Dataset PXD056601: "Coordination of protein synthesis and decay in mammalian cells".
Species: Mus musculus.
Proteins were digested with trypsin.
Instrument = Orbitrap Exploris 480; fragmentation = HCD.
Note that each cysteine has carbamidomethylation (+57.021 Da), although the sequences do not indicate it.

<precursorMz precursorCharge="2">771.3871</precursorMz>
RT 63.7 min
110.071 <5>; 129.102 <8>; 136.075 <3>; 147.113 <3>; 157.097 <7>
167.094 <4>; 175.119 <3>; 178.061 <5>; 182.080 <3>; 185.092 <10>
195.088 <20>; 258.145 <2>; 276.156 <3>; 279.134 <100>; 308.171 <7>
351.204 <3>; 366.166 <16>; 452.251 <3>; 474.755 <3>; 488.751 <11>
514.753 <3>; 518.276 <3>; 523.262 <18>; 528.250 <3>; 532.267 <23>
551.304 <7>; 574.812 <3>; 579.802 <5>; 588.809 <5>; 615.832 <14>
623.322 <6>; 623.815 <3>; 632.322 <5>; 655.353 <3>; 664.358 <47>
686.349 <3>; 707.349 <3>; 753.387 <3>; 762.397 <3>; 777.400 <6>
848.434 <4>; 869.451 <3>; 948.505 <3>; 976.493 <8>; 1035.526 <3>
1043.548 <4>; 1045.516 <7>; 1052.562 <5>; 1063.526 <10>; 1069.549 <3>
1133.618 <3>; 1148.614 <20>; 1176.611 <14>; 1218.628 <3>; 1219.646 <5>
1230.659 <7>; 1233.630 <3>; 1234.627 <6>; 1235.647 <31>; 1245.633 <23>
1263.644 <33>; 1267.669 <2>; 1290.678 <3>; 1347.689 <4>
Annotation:
| m/z | ion |
|---|---|
| 182.080 | y1 |
| 279.134 | y2 |
| 366.166 | y3 |
| 1347.689 | y12 |
| 195.088 | b2 |
| 308.171 | b3 |
| 551.304 | b5 |
| 777.400 | b7 |
| 848.434 | b8 |
| 976.493 | b9 |
| 488.751 | b9 2+ |
| 1063.526 | b10 |
| 532.267 | b10 2+ |
| 1176.611 | b11 |
| 588.809 | b11 2+ |
| 1263.644 | b12 |
| 632.322 | b12 2+ |
| 1045.516 | b10-H2O |
| 523.262 | b10-H2O 2+ |
| 579.802 | b11-H2O 2+ |
| 1245.633 | b12-H2O |
| 623.322 | b12-H2O 2+ |
| 623.815 | b12-NH3 2+ |
| 167.094 | a2 |
| 948.505 | a9 |
| 1035.526 | a10 |
| 1148.614 | a11 |
| 1235.647 | a12 |
| 157.097 | int(SP-CO) |
| 185.092 | int(SP) |
| 110.071 | imm. H |
| 136.075 | imm. Y |
Matches: {"GHLSRPEAQSLSPY": "high, 99%"}
Calculated monoisotopic mass: 1540.7634 Da | Precursor mass error: -2.4 ppm | Explained intensity: 72% | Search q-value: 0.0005 | Source protein: Metastasis-associated protein MTA2 (Mta2, Q9R190) | Position in protein: 424-437 | Organism: Mus musculus | Measured neutral mass: 1540.760 Da | Cleavage: one end was not made by the enzyme